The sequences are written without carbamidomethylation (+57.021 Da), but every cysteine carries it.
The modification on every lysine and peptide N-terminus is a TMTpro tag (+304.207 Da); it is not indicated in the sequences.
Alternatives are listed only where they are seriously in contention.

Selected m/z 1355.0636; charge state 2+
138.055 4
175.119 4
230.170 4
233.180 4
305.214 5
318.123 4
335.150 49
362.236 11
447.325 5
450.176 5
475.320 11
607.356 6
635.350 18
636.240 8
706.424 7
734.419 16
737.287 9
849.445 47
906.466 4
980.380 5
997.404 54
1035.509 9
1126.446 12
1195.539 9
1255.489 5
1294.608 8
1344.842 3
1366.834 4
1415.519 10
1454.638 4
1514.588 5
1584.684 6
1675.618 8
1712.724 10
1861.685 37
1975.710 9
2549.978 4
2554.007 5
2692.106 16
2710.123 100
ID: GLCVDGECVCEEPYTGEDCR (very high)
Calculated monoisotopic mass: 2708.1147 Da; Matched intensity: 64%; Bond coverage: 17 of 19
Fragment matches: 175.12 is y1 | 305.21 is intact tag | 318.12 is y2-NH3 | 335.15 is y2 | 362.24 is b1 | 447.33 is a2 | 450.18 is y3 | 475.32 is b2 | 607.36 is a3 | 635.35 is b3 | 636.24 is y5 | 706.42 is a4 | 734.42 is b4 | 737.29 is y6 | 849.45 is b5 | 906.47 is b6 | 980.38 is y8-NH3 | 997.40 is y8 | 1035.51 is b7 | 1126.45 is y9 | 1195.54 is b8 | 1255.49 is y10 | 1294.61 is b9 | 1415.52 is y11 | 1454.64 is b10 | 1514.59 is y12 | 1712.72 is b12 | 1975.71 is y16

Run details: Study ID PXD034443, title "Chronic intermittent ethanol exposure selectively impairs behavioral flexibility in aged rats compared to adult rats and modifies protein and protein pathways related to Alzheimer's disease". This sample is of Rattus norvegicus origin. Proteins were cut into peptides with trypsin. MS instrument: Q Exactive HF.